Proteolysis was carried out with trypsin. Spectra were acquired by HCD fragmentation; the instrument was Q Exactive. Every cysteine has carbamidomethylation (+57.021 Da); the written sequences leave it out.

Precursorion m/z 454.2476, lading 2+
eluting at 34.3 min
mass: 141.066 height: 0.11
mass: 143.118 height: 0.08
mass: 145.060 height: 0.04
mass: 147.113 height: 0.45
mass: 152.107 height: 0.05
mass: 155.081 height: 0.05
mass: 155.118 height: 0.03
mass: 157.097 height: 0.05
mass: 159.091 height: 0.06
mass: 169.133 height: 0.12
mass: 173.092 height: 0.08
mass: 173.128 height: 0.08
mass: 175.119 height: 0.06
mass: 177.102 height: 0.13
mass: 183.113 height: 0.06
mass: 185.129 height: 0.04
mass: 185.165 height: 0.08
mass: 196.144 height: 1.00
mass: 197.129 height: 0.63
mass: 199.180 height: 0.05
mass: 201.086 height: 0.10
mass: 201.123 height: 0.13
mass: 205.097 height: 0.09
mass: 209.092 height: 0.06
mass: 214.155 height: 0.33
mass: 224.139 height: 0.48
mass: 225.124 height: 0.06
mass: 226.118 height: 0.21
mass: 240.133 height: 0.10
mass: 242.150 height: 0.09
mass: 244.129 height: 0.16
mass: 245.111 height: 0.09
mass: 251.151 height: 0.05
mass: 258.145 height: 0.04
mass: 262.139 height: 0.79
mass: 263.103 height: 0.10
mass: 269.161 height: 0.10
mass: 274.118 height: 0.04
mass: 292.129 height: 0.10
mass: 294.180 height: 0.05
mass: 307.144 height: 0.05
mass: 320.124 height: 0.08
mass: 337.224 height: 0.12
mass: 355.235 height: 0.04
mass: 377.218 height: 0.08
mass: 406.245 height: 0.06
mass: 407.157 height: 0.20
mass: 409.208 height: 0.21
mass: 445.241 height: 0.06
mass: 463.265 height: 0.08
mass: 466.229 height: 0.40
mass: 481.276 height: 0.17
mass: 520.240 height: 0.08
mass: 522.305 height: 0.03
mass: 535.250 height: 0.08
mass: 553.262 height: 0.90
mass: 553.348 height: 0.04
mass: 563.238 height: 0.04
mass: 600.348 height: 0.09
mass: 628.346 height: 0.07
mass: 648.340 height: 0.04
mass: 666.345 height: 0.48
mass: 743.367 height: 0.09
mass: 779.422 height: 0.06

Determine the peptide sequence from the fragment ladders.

The neutral mass calculated from the precursor m/z 454.2476 and charge 2+ is 906.481 Da.

In the y series, reading runs from the C-terminus and begins at water plus a proton (19.018):
y1 147.113: +128.095 = K
y2 262.139: +115.026 = D
y3 409.208: +147.069 = F
y4 466.229: +57.021 = G
y5 553.262: +87.033 = S
y6 666.345: +113.083 = L/I
y7 779.422: +113.077 = L/I
Difference between MH+ and the last y ion: 128.07 = Q

b series, N-terminal end first, starting from the mass of a proton (1.007):
b2 242.150: +241.143 = a gap that could be L/I + Q
b3 355.235: +113.085 = L/I

So the match is QLLSGFDK, and its mass works out to 906.481 Da. The ladders do not distinguish L from I.

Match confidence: 99%
Fragment annotation: 145.060 -> int SG | 147.113 -> y1 | 173.128 -> int LS-CO | 177.102 -> int GF-CO | 183.113 -> int LS-H2O | 201.123 -> int LS | 205.097 -> int GF | 214.155 -> a2 | 224.139 -> b2-H2O | 225.124 -> b2-NH3 | 240.133 -> int LSG-H2O | 242.150 -> b2 | 244.129 -> y2-H2O | 245.111 -> y2-NH3 | 258.145 -> int LSG | 262.139 -> y2 | 263.103 -> int FD | 274.118 -> int SGF-H2O | 292.129 -> int SGF | 320.124 -> int GFD | 337.224 -> b3-H2O | 355.235 -> b3 | 407.157 -> int SGFD | 409.208 -> y3 | 445.241 -> prec-H2O(2+) | 466.229 -> y4 | 481.276 -> b5-H2O | 535.250 -> y5-H2O | 553.262 -> y5 | 628.346 -> b6-H2O | 648.340 -> y6-H2O | 666.345 -> y6 | 743.367 -> b7-H2O | 779.422 -> y7